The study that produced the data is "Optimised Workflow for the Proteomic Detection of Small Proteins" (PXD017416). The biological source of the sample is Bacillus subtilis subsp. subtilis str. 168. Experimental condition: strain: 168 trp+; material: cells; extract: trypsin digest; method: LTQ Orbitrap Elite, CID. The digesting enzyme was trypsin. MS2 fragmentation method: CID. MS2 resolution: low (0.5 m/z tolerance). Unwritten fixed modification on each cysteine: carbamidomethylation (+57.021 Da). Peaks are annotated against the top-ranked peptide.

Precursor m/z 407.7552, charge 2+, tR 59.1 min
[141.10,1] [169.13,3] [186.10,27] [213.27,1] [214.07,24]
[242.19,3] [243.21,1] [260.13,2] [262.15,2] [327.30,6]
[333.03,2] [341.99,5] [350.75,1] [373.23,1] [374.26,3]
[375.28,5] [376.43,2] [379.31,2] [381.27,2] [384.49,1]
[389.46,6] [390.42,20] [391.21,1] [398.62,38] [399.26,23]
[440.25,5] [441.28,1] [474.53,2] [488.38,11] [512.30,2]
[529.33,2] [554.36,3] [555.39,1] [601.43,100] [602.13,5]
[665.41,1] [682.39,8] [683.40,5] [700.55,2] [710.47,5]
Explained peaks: y2 +DK (262.15) | y3 +I (375.28) | y4 +L (488.38) | y5 +L (601.43) | b2 +NV (214.07) | b3 +L (327.30) | b4 +L (440.25) | y6-18 (682.39) | a2 (186.10) | precursor-18^2 (398.62) | b4 isotope (441.28)
Best hit: NVLLIDK [0.98]
From protein: Dihydrolipoyl dehydrogenase (acoL, O34324)
Location: 25-31
Measured neutral mass: 813.496 Da